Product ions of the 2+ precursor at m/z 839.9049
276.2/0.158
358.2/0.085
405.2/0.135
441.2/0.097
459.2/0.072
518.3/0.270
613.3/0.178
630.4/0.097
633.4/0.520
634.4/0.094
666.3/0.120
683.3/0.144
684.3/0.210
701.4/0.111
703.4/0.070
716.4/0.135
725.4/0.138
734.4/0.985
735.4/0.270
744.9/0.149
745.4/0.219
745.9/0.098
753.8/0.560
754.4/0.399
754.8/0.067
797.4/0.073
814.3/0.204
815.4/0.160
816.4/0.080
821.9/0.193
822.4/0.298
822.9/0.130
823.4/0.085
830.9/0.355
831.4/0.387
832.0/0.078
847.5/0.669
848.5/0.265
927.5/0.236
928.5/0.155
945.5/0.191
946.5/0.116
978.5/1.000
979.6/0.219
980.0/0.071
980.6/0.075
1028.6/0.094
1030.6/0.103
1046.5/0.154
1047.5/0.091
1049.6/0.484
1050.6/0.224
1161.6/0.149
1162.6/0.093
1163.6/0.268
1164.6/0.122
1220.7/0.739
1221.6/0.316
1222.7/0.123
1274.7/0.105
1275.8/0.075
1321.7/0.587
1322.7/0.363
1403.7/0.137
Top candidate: TAGQTGNAMLTDLETR - high
Modified residues: none | Chemical formula: C67H115N21O27S | Precursor mass error: -2.4 ppm | Share of listed intensity explained: 79% | Taxon: Bifidobacterium longum | Precursor neutral mass: 1677.795 Da
Annotation:
276.2/0.158 = y2
358.2/0.085 = b4
405.2/0.135 = y3
441.2/0.097 = b5-18
459.2/0.072 = b5
518.3/0.270 = y4
613.3/0.178 = b7-17
630.4/0.097 = b7
633.4/0.520 = y5
634.4/0.094 = y5 iso1
666.3/0.120 = ?
683.3/0.144 = b8-18
684.3/0.210 = b8-17
701.4/0.111 = b8
703.4/0.070 = ?
716.4/0.135 = y6-18 or y13-18^2+
725.4/0.138 = y13^2+
734.4/0.985 = y6
735.4/0.270 = y6 iso1
744.9/0.149 = ?
745.4/0.219 = ?
745.9/0.098 = ?
753.8/0.560 = y14^2+
754.4/0.399 = ?
754.8/0.067 = ?
797.4/0.073 = ?
814.3/0.204 = b9-18
815.4/0.160 = ?
816.4/0.080 = ?
821.9/0.193 = ?
822.4/0.298 = ?
822.9/0.130 = ?
823.4/0.085 = ?
830.9/0.355 = parent-18^2+
831.4/0.387 = ?
832.0/0.078 = ?
847.5/0.669 = y7
848.5/0.265 = y7 iso1
927.5/0.236 = b10-18
928.5/0.155 = ?
945.5/0.191 = b10
946.5/0.116 = b10 iso1
978.5/1.000 = y8
979.6/0.219 = y8 iso1
980.0/0.071 = ?
980.6/0.075 = ?
1028.6/0.094 = b11-18
1030.6/0.103 = ?
1046.5/0.154 = b11
1047.5/0.091 = b11 iso1
1049.6/0.484 = y9
1050.6/0.224 = y9 iso1
1161.6/0.149 = b12
1162.6/0.093 = b12 iso1
1163.6/0.268 = y10
1164.6/0.122 = y10 iso1
1220.7/0.739 = y11
1221.6/0.316 = y11 iso1
1222.7/0.123 = ?
1274.7/0.105 = b13
1275.8/0.075 = b13 iso1
1321.7/0.587 = y12
1322.7/0.363 = y12 iso1
1403.7/0.137 = b14

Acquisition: Species in the dataset: Bifidobacterium longum subsp. infantis and Bifidobacterium longum subsp. infantis ATCC 15697 = JCM 1222 = DSM 20088. The sample was digested using trypsin. Spectrometer: Orbitrap Fusion. Fragment tolerance: 0.5 m/z.